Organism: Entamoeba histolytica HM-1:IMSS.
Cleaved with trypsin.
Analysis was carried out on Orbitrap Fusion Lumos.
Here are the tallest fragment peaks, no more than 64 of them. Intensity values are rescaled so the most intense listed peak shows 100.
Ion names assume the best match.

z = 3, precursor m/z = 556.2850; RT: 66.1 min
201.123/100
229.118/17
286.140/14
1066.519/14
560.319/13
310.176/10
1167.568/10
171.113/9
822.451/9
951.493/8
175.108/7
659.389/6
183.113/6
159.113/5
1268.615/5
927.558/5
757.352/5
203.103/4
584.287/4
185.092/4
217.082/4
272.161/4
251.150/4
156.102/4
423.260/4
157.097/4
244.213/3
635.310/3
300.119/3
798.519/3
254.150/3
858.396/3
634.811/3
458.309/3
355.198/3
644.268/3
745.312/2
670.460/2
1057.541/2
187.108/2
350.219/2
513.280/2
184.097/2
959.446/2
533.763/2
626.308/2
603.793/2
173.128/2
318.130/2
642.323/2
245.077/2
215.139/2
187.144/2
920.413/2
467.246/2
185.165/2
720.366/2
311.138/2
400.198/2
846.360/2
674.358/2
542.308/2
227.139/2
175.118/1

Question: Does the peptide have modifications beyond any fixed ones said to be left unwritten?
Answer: No reportable modification.

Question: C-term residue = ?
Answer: Lysine [K].

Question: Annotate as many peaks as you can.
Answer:
mz,ion
310.176,y2
423.260,y3
560.319,y4
659.389,y5
822.451,y6
951.493,y7
1066.519,y8
533.763,y8^2
1167.568,y9
584.287,y9^2
1268.615,y10
634.811,y10^2
229.118,b2
286.140,b3
542.308,y4-18
467.246,y7-18^2
201.123,a2
171.113,LG internal
175.108,TT-28 internal
185.092,TT-18 internal
187.144,LT-28 internal
203.103,TT internal
215.139,LT internal
217.082,TD internal
245.077,DE internal
251.150,HL internal
254.150,GLT-18 internal
272.161,GLT internal
300.119,TTD-18 internal
318.130,TTD internal
350.219,VHL internal
400.198,YVH internal
513.280,YVHL internal
635.310,y10^2 13C

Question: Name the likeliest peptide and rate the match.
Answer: {"DLGLTTDEYVHLYK": "firm, 99%"}

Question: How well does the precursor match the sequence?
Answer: m/z (calc) = 556.2823; error = +4.9 ppm.

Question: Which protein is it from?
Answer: Unconventional myosin IB (EHI_110810, C4LUC7), residues 74 to 87.

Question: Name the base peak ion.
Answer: m/z 201.123: a2, the first 2 residues (DL), charge 1+, minus CO.

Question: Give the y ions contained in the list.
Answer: y2, y3, y4, y5, y6, y7, y8, y9 and y10.